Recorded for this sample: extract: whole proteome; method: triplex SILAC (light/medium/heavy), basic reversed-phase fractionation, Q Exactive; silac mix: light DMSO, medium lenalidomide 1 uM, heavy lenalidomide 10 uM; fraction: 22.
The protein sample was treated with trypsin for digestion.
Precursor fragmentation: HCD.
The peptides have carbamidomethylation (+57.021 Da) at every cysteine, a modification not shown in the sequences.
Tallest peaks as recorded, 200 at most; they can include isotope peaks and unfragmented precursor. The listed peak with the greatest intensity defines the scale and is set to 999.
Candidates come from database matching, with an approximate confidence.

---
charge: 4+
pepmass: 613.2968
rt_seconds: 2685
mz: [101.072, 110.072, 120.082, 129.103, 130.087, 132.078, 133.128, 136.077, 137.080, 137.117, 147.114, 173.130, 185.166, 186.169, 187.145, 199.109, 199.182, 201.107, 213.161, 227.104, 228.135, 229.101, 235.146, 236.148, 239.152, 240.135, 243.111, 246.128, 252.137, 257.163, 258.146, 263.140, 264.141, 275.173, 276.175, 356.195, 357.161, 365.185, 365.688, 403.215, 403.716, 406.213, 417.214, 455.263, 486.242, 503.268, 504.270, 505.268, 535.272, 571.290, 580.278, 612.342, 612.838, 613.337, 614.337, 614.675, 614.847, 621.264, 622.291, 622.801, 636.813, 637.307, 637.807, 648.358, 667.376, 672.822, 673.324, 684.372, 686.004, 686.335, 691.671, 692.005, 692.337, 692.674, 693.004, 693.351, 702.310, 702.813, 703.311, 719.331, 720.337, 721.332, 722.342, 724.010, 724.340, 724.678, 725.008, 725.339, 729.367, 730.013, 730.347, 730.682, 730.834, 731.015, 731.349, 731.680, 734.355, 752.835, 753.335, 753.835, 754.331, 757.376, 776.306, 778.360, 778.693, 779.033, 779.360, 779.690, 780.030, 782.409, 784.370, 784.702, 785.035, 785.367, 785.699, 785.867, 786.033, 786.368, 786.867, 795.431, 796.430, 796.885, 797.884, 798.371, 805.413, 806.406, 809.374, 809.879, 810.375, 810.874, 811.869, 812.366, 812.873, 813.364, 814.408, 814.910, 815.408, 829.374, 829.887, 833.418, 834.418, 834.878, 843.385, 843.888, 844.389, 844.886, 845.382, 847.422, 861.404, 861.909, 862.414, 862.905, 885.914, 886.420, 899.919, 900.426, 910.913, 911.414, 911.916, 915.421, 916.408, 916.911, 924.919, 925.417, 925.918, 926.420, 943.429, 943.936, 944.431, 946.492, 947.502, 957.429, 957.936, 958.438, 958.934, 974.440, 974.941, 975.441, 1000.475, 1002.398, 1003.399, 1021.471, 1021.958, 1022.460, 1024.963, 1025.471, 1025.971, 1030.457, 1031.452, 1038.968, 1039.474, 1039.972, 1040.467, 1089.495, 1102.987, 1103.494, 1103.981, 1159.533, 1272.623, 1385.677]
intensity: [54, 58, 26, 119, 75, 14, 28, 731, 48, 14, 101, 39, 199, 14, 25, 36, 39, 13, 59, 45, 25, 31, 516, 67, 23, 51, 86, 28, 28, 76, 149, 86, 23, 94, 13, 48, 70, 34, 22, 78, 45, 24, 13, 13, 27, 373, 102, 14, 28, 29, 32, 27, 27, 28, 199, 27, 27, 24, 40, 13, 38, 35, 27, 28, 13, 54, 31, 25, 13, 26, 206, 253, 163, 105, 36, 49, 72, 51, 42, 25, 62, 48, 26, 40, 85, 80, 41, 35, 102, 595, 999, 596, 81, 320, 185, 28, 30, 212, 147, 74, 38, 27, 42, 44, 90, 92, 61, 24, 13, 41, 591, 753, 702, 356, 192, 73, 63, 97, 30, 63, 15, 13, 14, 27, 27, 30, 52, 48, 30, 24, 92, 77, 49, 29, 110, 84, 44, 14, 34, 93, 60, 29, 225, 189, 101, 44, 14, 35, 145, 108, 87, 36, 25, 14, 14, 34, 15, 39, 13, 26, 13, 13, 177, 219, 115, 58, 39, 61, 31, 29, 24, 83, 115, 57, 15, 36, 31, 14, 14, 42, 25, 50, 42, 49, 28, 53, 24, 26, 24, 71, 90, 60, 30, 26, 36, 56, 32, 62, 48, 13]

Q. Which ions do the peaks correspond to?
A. y(1) = 147.11 | y(2) = 275.17 | y(3) = 406.21 | y(4) = 503.27 | y(4)(2+) = 252.14 | y(6) = 729.37 | y(6)(2+) = 365.19 | y(8) = 915.42 | y(9) = 1030.46 | y(11)(2+) = 622.29 | y(12)(2+) = 702.31 | y(13)(2+) = 752.84 | y(14)(2+) = 809.37 | y(18)(3+) = 691.67 | y(19)(3+) = 730.01 | y(20)(3+) = 784.37 | b(2) = 263.14 | b(6) = 720.34 | b(7) = 833.42 | b(7)(2+) = 417.21 | b(14)(2+) = 796.89 | b(15)(2+) = 861.40 | y(1)-H2O = 129.10 | y(1)-NH3 = 130.09 | y(2)-H2O = 257.16 | y(2)-NH3 = 258.15 | y(4)-NH3 = 486.24 | a(2) = 235.15 | a(6) = 692.34 | internal-EP-CO = 199.11 | internal-PM-CO = 201.11 | internal-EP = 227.10 | internal-PM = 229.10 | internal-PMQ = 357.16 | imm. Q = 101.07 | imm. Y = 136.08 | imm. Y iso1 = 137.08 | a(2) iso1 = 236.15 | b(2) iso1 = 264.14 | y(2) iso1 = 276.18 | y(6)(2+) iso1 = 365.69 | y(4) iso1 = 504.27 | y(18)(3+) iso1 = 692.01 | y(12)(2+) iso1 = 702.81 | y(12)(2+) iso2 = 703.31 | y(19)(3+) iso1 = 730.35 | y(19)(3+) iso2 = 730.68 | y(19)(3+) iso3 = 731.02 | y(13)(2+) iso1 = 753.34 | y(13)(2+) iso2 = 753.84 | y(13)(2+) iso3 = 754.33 | y(20)(3+) iso1 = 784.70 | y(20)(3+) iso2 = 785.04 | y(20)(3+) iso3 = 785.37 | y(14)(2+) iso1 = 809.88 | y(14)(2+) iso2 = 810.38 | y(14)(2+) iso3 = 810.87 | b(7) iso1 = 834.42 | b(15)(2+) iso1 = 861.91 | b(15)(2+) iso2 = 862.41 | y(9) iso1 = 1031.45

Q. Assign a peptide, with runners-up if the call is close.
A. VYDGREILTCGRDGEPEPMQK (near certain, 99%)

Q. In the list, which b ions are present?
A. b2, b6, b7, b14 and b15.